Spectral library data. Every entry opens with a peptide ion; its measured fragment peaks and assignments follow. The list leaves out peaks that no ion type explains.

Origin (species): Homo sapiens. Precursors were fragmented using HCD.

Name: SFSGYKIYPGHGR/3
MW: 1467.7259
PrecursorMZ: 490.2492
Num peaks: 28
110.072 18 imm. H
112.087 2 imm. R-NH3
120.081 37 imm. F
136.076 60 imm. Y
155.082 2 int. PG
158.092 4 y1-NH3
175.119 13 y1
185.104 7 y3²⁺
207.113 100 a2
232.140 4 y2
235.107 10 b2
262.140 11 y5²⁺
292.166 7 int. YK
308.124 4 int. SGY
369.198 2 y3
426.220 14 y4
436.219 5 int. SGYK
464.260 6 y8²⁺
506.249 5 y5-NH3
523.274 67 y5
608.816 4 y11-H2O²⁺
617.820 15 y11²⁺
669.312 2 y6-NH3
686.335 34 y6
765.389 3 b7-H2O
783.404 6 b7
799.421 28 y7
927.513 6 y8
Estimated confidence: very high, 99%

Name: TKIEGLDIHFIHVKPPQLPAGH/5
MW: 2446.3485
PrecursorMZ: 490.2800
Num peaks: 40
110.072 57 imm. H
156.077 68 y1
169.097 6 int. PA
191.098 26 y4²⁺
195.088 13 y2-H2O
195.113 26 int. PP
209.140 6 int. HV-CO
212.139 36 b2-H2O
213.098 61 y2
215.139 24 int. IE-CO
226.119 13 int. PQ
230.150 34 b2
237.135 10 int. HV
243.133 13 int. IE
251.150 15 int. IH
284.135 27 y3
285.135 12 int. HF
300.156 7 int. IEG
323.171 14 int. PPQ
325.225 7 b3-H2O
343.234 18 b3
363.177 14 y4-H2O
366.177 8 int. DIH
381.188 100 y4
398.219 20 int. IHF
408.722 40 y8²⁺
436.254 10 int. PPQL
494.275 19 y5
497.284 6 int. FIHV
529.297 9 b5
590.837 6 y11²⁺
605.300 6 y6-NH3
634.349 11 b11²⁺
659.365 6 y18³⁺
702.881 7 b12²⁺
719.384 8 y7
739.401 7 b7-H2O
752.417 6 b13²⁺
757.408 20 b7
816.436 26 y8
Estimated confidence: high, 90%

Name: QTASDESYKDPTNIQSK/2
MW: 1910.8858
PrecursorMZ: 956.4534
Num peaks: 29
216.099 4 int. TN
230.114 8 b2
234.145 13 y2
344.193 4 y3-H2O
345.177 8 y3-NH3
362.204 14 y3
475.291 4 y4
485.199 3 b5-H2O
486.189 3 b5-NH3
589.335 4 y5
615.229 4 b6-NH3
787.433 42 y7
806.390 11 y14²⁺
841.894 3 y15²⁺
892.413 8 y16²⁺
902.460 18 y8
947.438 38 precursor-H2O²⁺
947.941 100 precursor-NH3²⁺
1030.549 13 y9
1107.468 4 b10-H2O
1108.452 20 b10-NH3
1125.466 13 b10
1263.628 3 y11-NH3
1280.647 13 y11
1409.697 3 y12
1524.693 5 y13
1611.756 8 y14
1678.788 3 b15
1682.790 9 y15
Estimated confidence: very high, 99%

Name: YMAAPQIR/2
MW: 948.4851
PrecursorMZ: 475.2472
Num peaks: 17
136.075 41 imm. Y
175.118 11 y1
226.117 11 int. PQ
257.160 3 y4²⁺
267.115 51 a2
271.176 3 y2-NH3
274.121 2 int. MAA
288.200 2 y2
295.110 22 b2
339.200 2 int. PQI
366.147 12 b3
416.261 2 y3
496.286 13 y4-NH3
513.312 42 y4
584.349 24 y5
655.386 100 y6
786.427 12 y7
Estimated confidence: very high, 99%

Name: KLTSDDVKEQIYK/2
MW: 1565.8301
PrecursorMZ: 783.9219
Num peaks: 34
129.102 100 y1-H2O
130.087 7 y1-NH3
136.076 12 imm. Y
147.113 16 y1
189.088 5 int. TS
214.193 5 a2
215.140 5 int. LT
224.177 8 b2-H2O
225.161 7 b2-NH3
242.186 18 b2
258.109 9 int. EQ
310.177 49 y2
343.235 12 b3
419.142 10 int. TSDD
423.262 10 y3
499.291 9 int. KEQI
534.292 5 y4-NH3
545.296 6 b5
551.322 7 y4
660.324 9 b6
662.354 6 y5-H2O
663.339 9 y11²⁺
680.361 11 y5
731.399 6 a7
759.388 24 b7
808.460 15 y6
907.529 11 y7
998.511 6 b9-H2O
1004.545 8 y8-H2O
1137.589 7 y9
1144.591 5 b10
1224.618 17 y10
1325.658 27 y11
1438.750 10 y12
Estimated confidence: very high, 99%

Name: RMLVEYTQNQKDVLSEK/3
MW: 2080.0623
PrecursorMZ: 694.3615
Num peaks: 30
129.102 99 y1-H2O
130.086 23 y1-NH3
136.076 64 imm. Y
147.113 64 y1
201.123 18 b3²⁺
217.136 52 int. ML-CO
245.131 37 int. ML
258.145 17 y2-H2O
276.156 14 y2
363.187 52 y3
500.301 36 b4
530.784 15 y9²⁺
575.344 20 y5
586.309 15 y10-NH3²⁺
629.343 100 b5
688.349 49 precursor-H2O³⁺
688.686 97 precursor-NH3³⁺
690.360 21 y6
753.867 50 b12²⁺
792.410 75 b6
803.407 40 b13²⁺
818.460 43 y7
859.943 15 b14²⁺
875.435 16 b7-H2O
893.457 53 b7
946.524 16 y8
1021.511 50 b8
1043.537 14 y9-NH3
1060.564 46 y9
1135.538 37 b9
Estimated confidence: very high, 99%